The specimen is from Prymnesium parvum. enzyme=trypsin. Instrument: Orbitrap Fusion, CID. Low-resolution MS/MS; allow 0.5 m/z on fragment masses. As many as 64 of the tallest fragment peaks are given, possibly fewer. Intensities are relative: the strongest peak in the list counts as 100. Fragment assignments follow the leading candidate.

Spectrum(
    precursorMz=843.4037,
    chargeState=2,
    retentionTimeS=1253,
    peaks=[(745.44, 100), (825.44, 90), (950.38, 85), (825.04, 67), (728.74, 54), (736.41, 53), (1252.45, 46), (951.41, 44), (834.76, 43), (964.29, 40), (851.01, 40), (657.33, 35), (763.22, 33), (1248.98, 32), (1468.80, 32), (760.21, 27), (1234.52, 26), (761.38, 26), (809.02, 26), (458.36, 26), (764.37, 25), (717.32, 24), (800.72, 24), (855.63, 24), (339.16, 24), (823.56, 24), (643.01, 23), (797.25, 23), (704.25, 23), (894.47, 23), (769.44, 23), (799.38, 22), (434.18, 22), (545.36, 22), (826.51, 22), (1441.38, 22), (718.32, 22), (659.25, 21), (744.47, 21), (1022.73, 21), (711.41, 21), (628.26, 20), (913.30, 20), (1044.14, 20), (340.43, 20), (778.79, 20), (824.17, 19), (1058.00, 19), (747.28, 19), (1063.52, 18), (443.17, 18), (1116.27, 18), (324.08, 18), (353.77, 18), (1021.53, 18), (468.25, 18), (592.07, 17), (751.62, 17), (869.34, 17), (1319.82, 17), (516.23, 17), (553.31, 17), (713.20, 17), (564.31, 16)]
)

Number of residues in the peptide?
18 residues in total.

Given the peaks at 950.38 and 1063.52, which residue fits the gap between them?
The spacing of 113.14 matches leucine or isoleucine (L/I), whose residue mass is 113.08.

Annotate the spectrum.
y4 434.18, y10 950.38, y11 1063.52, y14 1319.82, y15^2 728.74, b8 736.41, b14 1252.45, b16 1468.80, y7-H2O 717.32, b14-H2O 1234.52, a4 339.16, precursor-H2O^2 834.76

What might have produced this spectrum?
ASAHAGQLGGTATETDAK (0.99)

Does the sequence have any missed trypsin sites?
Zero.